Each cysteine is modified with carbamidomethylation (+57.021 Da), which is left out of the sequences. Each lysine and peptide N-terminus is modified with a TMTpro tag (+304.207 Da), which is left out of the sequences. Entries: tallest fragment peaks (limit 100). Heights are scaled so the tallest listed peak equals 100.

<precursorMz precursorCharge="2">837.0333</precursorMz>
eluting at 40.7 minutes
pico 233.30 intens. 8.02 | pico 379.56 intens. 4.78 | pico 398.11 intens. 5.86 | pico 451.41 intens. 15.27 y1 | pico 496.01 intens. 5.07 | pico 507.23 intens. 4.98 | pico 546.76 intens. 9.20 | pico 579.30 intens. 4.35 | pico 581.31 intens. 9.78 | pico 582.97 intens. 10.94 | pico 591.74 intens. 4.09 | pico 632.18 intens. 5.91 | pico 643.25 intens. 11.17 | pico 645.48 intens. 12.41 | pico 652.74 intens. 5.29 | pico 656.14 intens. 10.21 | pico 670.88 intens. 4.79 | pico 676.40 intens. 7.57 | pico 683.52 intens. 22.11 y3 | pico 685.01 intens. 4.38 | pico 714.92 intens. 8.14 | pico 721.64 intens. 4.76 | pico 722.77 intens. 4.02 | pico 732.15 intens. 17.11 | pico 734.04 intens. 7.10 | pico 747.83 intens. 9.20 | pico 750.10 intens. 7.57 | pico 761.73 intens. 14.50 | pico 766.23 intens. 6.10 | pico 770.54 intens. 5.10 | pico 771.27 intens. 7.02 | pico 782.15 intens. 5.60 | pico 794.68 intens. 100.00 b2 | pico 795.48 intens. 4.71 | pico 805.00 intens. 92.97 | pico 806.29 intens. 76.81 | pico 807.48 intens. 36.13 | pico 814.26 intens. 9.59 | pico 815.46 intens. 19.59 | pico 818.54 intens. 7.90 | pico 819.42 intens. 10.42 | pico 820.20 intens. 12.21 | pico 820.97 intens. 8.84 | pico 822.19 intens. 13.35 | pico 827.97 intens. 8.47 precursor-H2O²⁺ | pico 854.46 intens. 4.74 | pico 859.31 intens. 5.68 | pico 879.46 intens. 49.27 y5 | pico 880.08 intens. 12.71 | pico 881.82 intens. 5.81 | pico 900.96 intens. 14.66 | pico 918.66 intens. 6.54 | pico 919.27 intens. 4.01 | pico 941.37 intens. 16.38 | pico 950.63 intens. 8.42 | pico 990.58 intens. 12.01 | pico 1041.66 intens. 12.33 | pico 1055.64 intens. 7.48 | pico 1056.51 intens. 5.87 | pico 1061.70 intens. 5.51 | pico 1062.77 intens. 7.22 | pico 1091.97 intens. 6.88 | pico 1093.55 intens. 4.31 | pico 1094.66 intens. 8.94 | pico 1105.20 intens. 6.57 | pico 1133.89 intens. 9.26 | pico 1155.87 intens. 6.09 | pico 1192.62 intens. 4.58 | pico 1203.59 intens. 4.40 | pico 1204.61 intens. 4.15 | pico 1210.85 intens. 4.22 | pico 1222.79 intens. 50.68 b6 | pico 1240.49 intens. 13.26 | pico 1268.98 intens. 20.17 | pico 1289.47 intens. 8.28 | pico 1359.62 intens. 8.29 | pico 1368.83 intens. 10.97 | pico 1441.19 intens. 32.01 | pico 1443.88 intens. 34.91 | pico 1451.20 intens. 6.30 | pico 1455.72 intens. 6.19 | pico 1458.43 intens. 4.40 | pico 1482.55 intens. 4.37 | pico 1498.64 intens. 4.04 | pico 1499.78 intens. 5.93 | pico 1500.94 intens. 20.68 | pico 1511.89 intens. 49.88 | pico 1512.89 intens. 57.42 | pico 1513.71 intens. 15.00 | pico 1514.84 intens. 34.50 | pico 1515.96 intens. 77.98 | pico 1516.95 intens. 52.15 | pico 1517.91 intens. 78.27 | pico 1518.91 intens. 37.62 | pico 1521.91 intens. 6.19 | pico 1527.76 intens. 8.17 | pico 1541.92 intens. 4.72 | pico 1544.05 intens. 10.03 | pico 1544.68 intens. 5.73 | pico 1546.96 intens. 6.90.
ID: GKPVTMK
Conf.: 90%
Modified residues: only the fixed ones; Chemical formula: C57[13C]21H136N12[15N]6O18S; Precursor mass error: -0.4 ppm; Bonds covered: 3 of 6; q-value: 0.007; Measured neutral mass: 1672.052 Da

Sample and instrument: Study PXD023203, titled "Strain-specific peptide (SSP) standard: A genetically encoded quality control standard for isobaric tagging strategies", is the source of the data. Origin (species): Mus musculus. The sample: material: liver; mixed channels: liver from 8 mouse strains (129S1/SvImJ, A/J, C57BL/6J, CAST/EiJ, NOD/ShiLtJ, NZO/HlLtJ, PWK/PhJ, WSB/EiJ). Digestion: trypsin. Precursors were fragmented using CID; instrument: Orbitrap Eclipse. The fragment scans are low resolution (about ±0.5 m/z).